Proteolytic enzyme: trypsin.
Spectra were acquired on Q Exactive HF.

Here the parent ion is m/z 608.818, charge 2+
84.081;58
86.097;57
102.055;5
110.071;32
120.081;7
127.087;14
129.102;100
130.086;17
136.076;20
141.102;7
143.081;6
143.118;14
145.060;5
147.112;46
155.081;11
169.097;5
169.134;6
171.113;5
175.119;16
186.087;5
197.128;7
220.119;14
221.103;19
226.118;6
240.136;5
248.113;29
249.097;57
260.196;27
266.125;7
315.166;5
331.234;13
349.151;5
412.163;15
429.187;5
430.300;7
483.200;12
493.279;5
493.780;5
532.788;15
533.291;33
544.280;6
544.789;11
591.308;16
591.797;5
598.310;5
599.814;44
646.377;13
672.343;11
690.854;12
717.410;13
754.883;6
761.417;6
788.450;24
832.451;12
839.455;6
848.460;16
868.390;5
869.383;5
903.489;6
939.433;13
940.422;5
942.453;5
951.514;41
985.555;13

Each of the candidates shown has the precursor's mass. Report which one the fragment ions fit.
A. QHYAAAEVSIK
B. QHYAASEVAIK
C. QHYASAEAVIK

Select B (QHYAASEVAIK).

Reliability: very high, 99%
Annotation: 147.112 [y1+]; 260.196 [y2+]; 331.234 [y3+]; 430.300 [y4+]; 646.377 [y6+]; 717.410 [y7+]; 788.450 [y8+]; 951.514 [y9+]; 544.789 [y10++]; 266.125 [b2+]; 429.187 [b3+]; 129.102 [y1-H2O+]; 130.086 [y1-NH3+]; 248.113 [b2-H2O+]; 249.097 [b2-NH3+]; 412.163 [b3-NH3+]; 483.200 [b4-NH3+]; 868.390 [b8-H2O+]; 869.383 [b8-NH3+]; 939.433 [b9-H2O+]; 940.422 [b9-NH3+]; 599.814 [precursor-H2O++]; 143.081 [int AA]; 143.118 [int VA-CO]; 171.113 [int VA]; 84.081 [immonium K-NH3]; 86.097 [immonium L/I]; 102.055 [immonium E]; 110.071 [immonium H]; 136.076 [immonium Y]